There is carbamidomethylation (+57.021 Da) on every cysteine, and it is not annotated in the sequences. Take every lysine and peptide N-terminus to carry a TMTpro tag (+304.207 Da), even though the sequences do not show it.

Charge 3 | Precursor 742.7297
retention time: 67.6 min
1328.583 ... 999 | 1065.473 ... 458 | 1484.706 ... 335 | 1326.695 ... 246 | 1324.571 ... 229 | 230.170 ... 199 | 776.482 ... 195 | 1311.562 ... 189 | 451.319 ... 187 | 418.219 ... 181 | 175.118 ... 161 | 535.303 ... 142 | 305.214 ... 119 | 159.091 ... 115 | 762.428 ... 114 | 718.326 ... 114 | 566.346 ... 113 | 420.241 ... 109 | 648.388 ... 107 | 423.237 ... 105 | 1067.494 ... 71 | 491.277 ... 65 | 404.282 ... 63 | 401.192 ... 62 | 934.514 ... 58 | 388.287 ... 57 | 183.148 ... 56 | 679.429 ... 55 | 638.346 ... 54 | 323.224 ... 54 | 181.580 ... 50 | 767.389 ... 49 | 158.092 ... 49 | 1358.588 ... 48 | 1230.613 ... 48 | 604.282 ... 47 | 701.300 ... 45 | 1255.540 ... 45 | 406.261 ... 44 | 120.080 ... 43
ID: TELNTAADSDQPLDK
Match probability: 99%
Also possible: nothing close
PTMs: only the fixed ones
Chemical formula: C82[13C]14H158N20[15N]4O35
Calculated mass: 2225.1673 Da
Bond coverage: 9 of 14
Protein match: PAX3- and PAX7-binding protein 1 (Paxbp1, P58501)
Location: 152-166
Species: Mus musculus
Neutral mass: 2225.167 Da
Stretches of unproven order: T5-A6, A7-Q11
Ions assigned: 451.32 [y1], 566.35 [y2], 679.43 [y3], 776.48 [y4], 406.26 [b1], 535.30 [b2], 648.39 [b3], 762.43 [b4], 934.51 [b6], 305.21 [cleaved tag]
Probably co-isolated: DAFENGEWGR, charge 2, m/z 742.86; its peaks: 175.12 [y1], 418.22 [y3], 491.28 [b2], 604.28 [y5], 638.35 [b3], 718.33 [y6], 767.39 [b4], 1065.47 [y9], 1067.49 [b7]

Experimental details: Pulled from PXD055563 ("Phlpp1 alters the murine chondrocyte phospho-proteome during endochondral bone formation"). This one is from Mus musculus. The sample: material: chondrocytes; extract: total protein (unenriched); fraction: 03. Proteolytic enzyme: trypsin. MS/MS acquired on Orbitrap Fusion Lumos.